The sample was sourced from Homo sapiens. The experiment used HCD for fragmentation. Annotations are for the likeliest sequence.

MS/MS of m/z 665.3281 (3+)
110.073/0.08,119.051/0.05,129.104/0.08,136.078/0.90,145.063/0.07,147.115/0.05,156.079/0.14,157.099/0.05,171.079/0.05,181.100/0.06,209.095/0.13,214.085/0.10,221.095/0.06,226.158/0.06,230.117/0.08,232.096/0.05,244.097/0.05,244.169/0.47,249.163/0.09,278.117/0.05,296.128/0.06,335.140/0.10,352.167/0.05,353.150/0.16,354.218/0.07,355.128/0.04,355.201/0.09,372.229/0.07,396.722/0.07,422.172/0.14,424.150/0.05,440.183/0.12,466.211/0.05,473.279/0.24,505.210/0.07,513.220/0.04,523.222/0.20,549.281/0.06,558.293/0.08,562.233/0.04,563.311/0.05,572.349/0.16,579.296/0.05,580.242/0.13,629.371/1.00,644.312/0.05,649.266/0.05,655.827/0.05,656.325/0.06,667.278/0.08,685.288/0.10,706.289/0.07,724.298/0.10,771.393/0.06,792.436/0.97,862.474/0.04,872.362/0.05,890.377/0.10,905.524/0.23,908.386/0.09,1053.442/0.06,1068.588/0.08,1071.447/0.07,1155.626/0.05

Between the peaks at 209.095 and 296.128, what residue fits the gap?
It works out to 87.033, which fits serine (S) (residue mass 87.032).

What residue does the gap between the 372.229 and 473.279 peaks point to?
The difference is 101.050, which corresponds to threonine (T), residue mass 101.048.

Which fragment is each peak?
147.115 y1 +K | 244.169 y2 +P | 372.229 y3 +Q | 473.279 y4 +T | 572.349 y5 +V | 629.371 y6 +G | 792.436 y7 +Y | 396.722 y7²⁺ | 905.524 y8 +L | 1068.588 y9 +Y | 1155.626 y10 +S | 209.095 b2 +[Gln->pyro-Glu]-QP | 296.128 b3 +S | 353.150 b4 +G | 440.183 b5 +S | 685.288 b8 +TGS | 129.104 y1-H2O | 226.158 y2-H2O | 354.218 y3-H2O | 355.201 y3-NH3 | 278.117 b3-H2O | 335.140 b4-H2O | 422.172 b5-H2O | 523.222 b6-H2O | 580.242 b7-H2O | 667.278 b8-H2O | 724.298 b9-H2O | 908.386 b11-H2O | 1071.447 b12-H2O | 181.100 a2 | 145.063 int. SG | 157.099 int. GV | 214.085 int. SGS-H2O | 221.095 int. YG | 230.117 int. TQ | 232.096 int. SGS | 136.078 immonium Y

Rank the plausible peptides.
[Gln->pyro-Glu]-QPSGSTGSGPSYLYGVTQPK (very high)